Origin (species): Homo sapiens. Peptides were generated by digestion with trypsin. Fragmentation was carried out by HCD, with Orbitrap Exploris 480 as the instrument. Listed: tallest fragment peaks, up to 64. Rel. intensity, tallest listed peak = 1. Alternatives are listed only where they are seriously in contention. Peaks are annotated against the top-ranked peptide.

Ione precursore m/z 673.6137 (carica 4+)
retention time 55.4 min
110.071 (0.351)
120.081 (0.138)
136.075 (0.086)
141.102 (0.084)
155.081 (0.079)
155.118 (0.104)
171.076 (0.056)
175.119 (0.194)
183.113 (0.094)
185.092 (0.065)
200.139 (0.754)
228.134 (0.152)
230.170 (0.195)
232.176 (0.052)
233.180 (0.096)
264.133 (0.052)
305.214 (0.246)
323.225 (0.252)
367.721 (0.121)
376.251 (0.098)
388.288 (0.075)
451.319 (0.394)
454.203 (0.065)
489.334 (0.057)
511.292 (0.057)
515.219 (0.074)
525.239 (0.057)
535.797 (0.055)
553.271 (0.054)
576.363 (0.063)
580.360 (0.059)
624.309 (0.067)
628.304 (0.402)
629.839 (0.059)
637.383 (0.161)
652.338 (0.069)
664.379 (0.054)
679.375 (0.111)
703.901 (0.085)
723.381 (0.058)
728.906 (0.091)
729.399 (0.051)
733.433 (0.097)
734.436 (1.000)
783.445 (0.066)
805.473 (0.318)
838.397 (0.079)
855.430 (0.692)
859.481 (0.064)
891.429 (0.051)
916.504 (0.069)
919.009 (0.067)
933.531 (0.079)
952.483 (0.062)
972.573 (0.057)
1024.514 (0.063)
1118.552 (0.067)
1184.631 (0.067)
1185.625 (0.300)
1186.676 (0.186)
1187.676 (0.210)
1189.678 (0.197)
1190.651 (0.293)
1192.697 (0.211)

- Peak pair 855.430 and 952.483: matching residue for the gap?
  A residue mass of 97.053, that of proline (P), matches the observed gap of 97.053.

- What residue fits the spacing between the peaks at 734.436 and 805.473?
  The gap amounts to 71.037; the matching residue is alanine (A) at residue mass 71.037.

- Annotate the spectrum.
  {"y1": 451.319, "y2": 580.360, "y3": 637.383, "y4": 734.436, "y4(2+)": 367.721, "y5": 805.473, "y6": 933.531, "y7(2+)": 535.797, "y9(2+)": 629.839, "y10(2+)": 679.375, "y11(2+)": 728.906, "y15(2+)": 919.009, "b2": 228.134, "b7": 855.430, "b8": 952.483, "y6-NH3": 916.504, "b6-NH3": 723.381, "b7-NH3": 838.397, "b10-H2O": 1118.552, "a2": 200.139, "internal PG": 155.081, "internal PS": 185.092, "internal TSHQ": 454.203, "internal DRQD": 515.219, "imm. H": 110.071, "intact tag": 305.214}

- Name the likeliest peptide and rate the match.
  NILDRQDPPSVVVTSHQAPGEK(+304.21) (confidence 99%)

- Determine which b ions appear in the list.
  b2, b7 and b8.

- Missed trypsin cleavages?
  Yes, 1: after R5.

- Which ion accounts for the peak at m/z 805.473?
  Peak at m/z 805.473, assigned y5: the last 5 residues (APGEK), charge 1+.

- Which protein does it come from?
  Zinc-alpha-2-glycoprotein (AZGP1, P25311), residues 199 to 220.